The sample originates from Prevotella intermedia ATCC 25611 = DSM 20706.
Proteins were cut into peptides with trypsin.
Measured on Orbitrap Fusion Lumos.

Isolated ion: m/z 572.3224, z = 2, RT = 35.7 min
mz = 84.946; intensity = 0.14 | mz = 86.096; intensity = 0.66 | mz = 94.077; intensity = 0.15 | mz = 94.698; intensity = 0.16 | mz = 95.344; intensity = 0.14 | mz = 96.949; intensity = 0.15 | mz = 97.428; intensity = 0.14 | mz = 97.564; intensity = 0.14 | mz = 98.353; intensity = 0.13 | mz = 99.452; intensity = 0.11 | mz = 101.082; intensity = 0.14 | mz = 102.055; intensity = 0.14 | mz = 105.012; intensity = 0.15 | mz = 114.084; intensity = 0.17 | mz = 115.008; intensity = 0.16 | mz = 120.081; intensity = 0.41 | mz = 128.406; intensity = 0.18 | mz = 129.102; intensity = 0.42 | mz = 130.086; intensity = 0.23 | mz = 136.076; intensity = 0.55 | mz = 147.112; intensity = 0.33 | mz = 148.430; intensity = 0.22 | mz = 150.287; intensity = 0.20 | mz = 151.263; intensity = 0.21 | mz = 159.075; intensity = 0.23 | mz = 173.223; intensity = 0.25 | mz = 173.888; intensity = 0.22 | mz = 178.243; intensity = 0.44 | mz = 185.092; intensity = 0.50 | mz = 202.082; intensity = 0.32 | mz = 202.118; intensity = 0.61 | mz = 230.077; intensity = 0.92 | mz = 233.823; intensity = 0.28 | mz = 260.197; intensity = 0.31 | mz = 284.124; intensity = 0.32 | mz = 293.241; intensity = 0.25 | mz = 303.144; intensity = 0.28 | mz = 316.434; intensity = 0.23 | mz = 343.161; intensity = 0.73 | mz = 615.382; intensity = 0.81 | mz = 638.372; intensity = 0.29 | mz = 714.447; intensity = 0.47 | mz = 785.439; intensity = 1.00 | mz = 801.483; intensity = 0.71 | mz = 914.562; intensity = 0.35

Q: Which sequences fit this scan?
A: NDISVGGQLLK
Probability: 0.99

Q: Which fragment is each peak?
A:
m/z 147.112: y1
m/z 260.197: y2
m/z 615.382: y6
m/z 714.447: y7
m/z 801.483: y8
m/z 914.562: y9
m/z 230.077: b2
m/z 343.161: b3
m/z 129.102: y1-18
m/z 130.086: y1-17
m/z 202.082: a2
m/z 86.096: immonium L/I

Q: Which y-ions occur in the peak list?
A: y1, y2, y6, y7, y8 and y9.

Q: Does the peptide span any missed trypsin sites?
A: No site was missed.

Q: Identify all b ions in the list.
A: b2 and b3.